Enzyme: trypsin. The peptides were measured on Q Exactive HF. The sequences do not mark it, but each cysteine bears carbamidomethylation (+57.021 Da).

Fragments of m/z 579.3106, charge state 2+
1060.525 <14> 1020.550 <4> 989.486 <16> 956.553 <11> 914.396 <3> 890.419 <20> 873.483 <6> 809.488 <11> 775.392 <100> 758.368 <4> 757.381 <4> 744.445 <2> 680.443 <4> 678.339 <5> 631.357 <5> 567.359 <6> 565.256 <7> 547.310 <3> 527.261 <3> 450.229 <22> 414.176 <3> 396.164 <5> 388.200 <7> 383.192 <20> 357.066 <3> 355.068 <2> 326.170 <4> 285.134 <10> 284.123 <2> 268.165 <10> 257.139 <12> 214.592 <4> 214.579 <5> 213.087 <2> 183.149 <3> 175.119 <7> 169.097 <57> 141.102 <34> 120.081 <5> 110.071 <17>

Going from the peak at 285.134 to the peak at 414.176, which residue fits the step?
The step is 129.042; glutamate (E) has residue mass 129.043 and matches it.

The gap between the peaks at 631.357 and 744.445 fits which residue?
It works out to 113.088, which fits leucine or isoleucine (L/I) (residue mass 113.084).

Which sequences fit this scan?
HFEIPVM[+15.9949]LR
Posterior probability: 0.99
Runners-up: none in contention

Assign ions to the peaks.
y1 175.119
y5 631.357
y6 744.445
y7 873.483
y8 1020.550
b2 285.134
b3 414.176
b4 527.261
y5-CH4SO 567.359
y6-CH4SO 680.443
y7-CH4SO 809.488
y8-CH4SO 956.553
b3-H2O 396.164
a2 257.139
precursor-CH4SO++ 547.310
immonium H 110.071
immonium F 120.081

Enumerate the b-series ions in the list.
b2, b3 and b4.

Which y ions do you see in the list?
y1, y5, y6, y7 and y8.